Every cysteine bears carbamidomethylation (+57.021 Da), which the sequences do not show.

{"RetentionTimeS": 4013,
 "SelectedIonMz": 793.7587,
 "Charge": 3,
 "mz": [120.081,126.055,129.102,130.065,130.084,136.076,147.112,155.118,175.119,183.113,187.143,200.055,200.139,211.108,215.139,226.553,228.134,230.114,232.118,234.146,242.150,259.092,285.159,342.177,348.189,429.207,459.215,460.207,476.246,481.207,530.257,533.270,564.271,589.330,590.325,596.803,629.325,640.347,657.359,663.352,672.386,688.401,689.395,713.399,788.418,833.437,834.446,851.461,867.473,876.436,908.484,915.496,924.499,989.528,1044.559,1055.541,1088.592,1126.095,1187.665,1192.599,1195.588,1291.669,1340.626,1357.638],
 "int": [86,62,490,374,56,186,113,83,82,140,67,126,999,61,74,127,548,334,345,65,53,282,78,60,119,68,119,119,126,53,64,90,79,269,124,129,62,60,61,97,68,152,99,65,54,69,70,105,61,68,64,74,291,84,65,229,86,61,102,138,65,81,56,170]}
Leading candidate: KYEEVNLIVVHMGGGISIGAHR - 0.99
Mods: none; Precursor error: +0.6 ppm; Measured neutral mass: 2378.254 Da
Labelled peaks:
* 175.119 = y1
* 640.347 = y6
* 867.473 = y9
* 924.499 = y10
* 1055.541 = y11
* 1192.599 = y12
* 596.803 = y12++
* 1291.669 = y13
* 1044.559 = y20++
* 1126.095 = y21++
* 211.108 = b3++
* 876.436 = b7
* 989.528 = b8
* 1088.592 = b9
* 1187.665 = b10
* 228.134 = int(GGI)
* 242.150 = int(IGA)
* 136.076 = immonium Y

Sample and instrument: The sample was sourced from Fervidobacterium pennivorans DSM 9078. The sample: strain: DSM 9078; genome: CP003260. Proteins were cut into peptides with trypsin. Instrument = Orbitrap Exploris 480.